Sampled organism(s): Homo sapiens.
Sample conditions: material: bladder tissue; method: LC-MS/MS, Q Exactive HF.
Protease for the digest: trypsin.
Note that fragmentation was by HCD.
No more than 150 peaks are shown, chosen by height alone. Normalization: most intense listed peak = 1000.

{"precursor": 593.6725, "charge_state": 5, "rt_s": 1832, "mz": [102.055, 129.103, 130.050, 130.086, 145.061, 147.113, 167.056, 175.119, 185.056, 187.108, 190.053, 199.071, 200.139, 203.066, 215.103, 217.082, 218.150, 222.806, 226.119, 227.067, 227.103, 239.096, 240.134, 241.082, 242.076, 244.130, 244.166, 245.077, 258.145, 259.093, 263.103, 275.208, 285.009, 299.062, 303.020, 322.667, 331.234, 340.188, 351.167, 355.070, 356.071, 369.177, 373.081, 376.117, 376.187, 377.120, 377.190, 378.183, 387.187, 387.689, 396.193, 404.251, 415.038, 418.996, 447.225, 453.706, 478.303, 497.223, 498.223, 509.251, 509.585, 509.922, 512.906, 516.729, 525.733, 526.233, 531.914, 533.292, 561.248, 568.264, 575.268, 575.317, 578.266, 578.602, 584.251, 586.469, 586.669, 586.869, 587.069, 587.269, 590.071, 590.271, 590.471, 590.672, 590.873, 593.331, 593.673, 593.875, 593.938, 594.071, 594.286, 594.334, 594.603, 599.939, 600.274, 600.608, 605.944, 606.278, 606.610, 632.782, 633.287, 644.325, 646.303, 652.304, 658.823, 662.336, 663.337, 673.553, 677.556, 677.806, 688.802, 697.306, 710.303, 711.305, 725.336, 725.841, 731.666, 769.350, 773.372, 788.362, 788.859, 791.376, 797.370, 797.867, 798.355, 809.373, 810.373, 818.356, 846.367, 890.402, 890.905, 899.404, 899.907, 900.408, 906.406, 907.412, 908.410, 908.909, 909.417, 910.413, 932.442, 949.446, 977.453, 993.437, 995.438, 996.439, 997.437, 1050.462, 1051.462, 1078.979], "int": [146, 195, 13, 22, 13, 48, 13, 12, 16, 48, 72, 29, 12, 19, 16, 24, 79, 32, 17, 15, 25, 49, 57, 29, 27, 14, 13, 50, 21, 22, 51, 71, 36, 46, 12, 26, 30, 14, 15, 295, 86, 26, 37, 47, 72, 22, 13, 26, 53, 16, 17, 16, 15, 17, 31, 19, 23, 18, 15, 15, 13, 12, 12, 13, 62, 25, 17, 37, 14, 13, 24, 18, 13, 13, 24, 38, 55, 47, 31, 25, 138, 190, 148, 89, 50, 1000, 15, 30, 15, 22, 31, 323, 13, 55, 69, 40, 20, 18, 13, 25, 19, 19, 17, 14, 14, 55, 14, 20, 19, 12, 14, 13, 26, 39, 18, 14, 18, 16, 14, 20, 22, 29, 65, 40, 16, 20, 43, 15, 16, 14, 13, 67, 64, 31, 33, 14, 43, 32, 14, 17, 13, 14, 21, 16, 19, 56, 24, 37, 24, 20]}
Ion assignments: 102.055 -> a(1), 129.103 -> y(1)-H2O, 130.086 -> y(1)-NH3, 147.113 -> y(1), 226.119 -> internal VGS-H2O, 240.134 -> b(2)-H2O, 244.130 -> internal VGS, 258.145 -> b(2), 275.208 -> y(2), 322.667 -> b(5)^2, 340.188 -> internal PEI, 369.177 -> b(3)-H2O, 378.183 -> b(6)-H2O^2, 387.187 -> b(3), 396.193 -> y(6)^2, 404.251 -> y(3), 453.706 -> y(7)^2, 497.223 -> y(8)^2, 516.729 -> y(9)-H2O^2, 525.733 -> y(9)^2, 526.233 -> y(9)^2 isotope, 533.292 -> y(4), 575.268 -> y(10)^2, 578.266 -> y(15)^3, 578.602 -> y(15)^3 isotope, 590.071 -> parent-H2O^5, 590.271 -> parent-NH3^5, 590.471 -> parent-NH3^5 isotope, 590.672 -> parent-NH3^5 2nd isotope, 590.873 -> parent-NH3^5 3rd isotope, 593.673 -> parent^5, 593.875 -> parent^5 isotope, 594.071 -> parent^5 2nd isotope, 605.944 -> b(15)^3, 606.278 -> b(15)^3 isotope, 606.610 -> b(15)^3 2nd isotope, 632.782 -> y(11)^2, 633.287 -> y(11)^2 isotope, 644.325 -> b(5), 662.336 -> y(5), 663.337 -> y(5) isotope, 697.306 -> y(12)^2, 773.372 -> b(6), 791.376 -> y(6), 899.404 -> b(15)-H2O^2, 899.907 -> b(15)-H2O^2 isotope, 900.408 -> b(15)-H2O^2 2nd isotope, 906.406 -> y(7), 907.412 -> y(7) isotope, 908.410 -> b(15)^2, 908.909 -> b(15)^2 isotope, 909.417 -> b(15)^2 2nd isotope, 977.453 -> b(17)-H2O^2, 993.437 -> y(8), 1050.462 -> y(9), 1051.462 -> y(9) isotope, 1078.979 -> b(19)-NH3^2
Top candidate: EKEEKESEDKPEIEDVGSDEEEEKK - 0.99
Molecular formula: C121H194N30O56; Theoretical neutral mass: 2963.3255 Da; Precursor mass error: +0.2 ppm; From protein: Heat shock protein HSP 90-alpha (HSP90AA1, P07900); Protein positions: 246-270; Residues whose order the peaks leave open: E1-K2, E4-K5, S7-K10, P11-I13